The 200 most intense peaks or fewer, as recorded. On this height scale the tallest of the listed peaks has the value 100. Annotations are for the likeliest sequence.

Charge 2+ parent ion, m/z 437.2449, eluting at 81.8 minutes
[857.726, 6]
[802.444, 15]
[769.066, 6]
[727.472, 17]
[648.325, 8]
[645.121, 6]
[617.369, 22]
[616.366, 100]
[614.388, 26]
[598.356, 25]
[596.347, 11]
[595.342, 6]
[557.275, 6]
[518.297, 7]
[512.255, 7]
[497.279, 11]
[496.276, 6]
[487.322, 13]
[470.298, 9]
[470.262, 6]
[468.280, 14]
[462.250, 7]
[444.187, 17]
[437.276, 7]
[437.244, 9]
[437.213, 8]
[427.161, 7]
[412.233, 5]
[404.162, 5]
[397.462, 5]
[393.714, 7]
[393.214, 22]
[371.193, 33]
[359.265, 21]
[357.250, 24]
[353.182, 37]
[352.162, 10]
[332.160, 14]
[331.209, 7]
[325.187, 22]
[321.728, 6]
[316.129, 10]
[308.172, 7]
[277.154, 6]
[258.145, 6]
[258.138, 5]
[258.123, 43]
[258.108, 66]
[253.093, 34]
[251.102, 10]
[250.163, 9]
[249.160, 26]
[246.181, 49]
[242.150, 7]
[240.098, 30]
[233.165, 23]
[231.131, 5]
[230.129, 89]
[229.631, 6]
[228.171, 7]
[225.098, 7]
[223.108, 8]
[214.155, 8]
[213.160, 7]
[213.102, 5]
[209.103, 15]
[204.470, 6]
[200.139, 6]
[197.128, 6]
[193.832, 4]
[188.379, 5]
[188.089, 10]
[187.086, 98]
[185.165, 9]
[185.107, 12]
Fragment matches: 246.18: y2; 359.27: y3; 487.32: y4; 616.37: y5; 802.44: y6; 258.12: b2; 228.17: y2-H2O; 470.30: y4-NH3; 598.36: y5-H2O; 393.21: y6-NH3²⁺; 230.13: a2; 437.24: precursor²⁺; 353.18: int EQI-H2O; 371.19: int EQI; 444.19: int WEQ; 470.26: int EQIV; 557.28: int WEQI; 231.13: a2+i; 393.71: y6-NH3²⁺+i; 617.37: y5+i
ID: AWEQIVK (0.99)
Monoisotopic mass: 872.4756 Da; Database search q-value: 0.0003; From protein: Uncharacterized protein (CT2245, Q8KAB8); Species: Chlorobaculum tepidum; Neutral mass: 872.475 Da; Order taken from the database: V6-K7

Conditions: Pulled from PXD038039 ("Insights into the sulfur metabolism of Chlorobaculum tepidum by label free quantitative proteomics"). In terms of species, the sample is from Chlorobaculum tepidum TLS. Protease: trypsin. Fragmented by HCD.